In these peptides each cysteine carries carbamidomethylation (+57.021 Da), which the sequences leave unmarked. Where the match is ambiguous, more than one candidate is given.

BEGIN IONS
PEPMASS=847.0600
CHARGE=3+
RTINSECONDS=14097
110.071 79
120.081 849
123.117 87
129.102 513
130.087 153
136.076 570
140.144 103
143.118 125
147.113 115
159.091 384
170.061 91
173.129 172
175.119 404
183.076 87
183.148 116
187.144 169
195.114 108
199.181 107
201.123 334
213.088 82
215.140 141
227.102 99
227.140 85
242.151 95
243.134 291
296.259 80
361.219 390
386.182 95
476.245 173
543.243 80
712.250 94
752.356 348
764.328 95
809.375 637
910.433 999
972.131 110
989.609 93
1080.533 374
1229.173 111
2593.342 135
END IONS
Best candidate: WQALDEN[Deamidated]MDLLEGITGFEDSVR (leaning); or WQ[Deamidated]ALDENMDLLEGITGFEDSVR (doubtful)
Same sequence; the site is what is uncertain.
Source protein: Eukaryotic translation initiation factor 3 subunit K (EIF3K, Q9UBQ5)
Position in protein: 118-139
Species: Homo sapiens
Observed mass: 2538.158 Da
Assignments (first sequence): y8 at 910.433, immonium F at 120.081, y7 at 809.375, y1 at 175.119, y3 at 361.219, immonium W at 159.091, y10 at 1080.533, y6 at 752.356, LE internal at 243.134, y4 at 476.245, IT-CO internal at 187.144, IT internal at 215.140, b3 at 386.182

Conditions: Origin (species): Homo sapiens. The sample: material: fibroblast cells; treatment: interleukin 1-beta; extract: nuclear protein fraction; method: data-dependent LC-MS/MS, Q Exactive, label-free. Frag. method: HCD.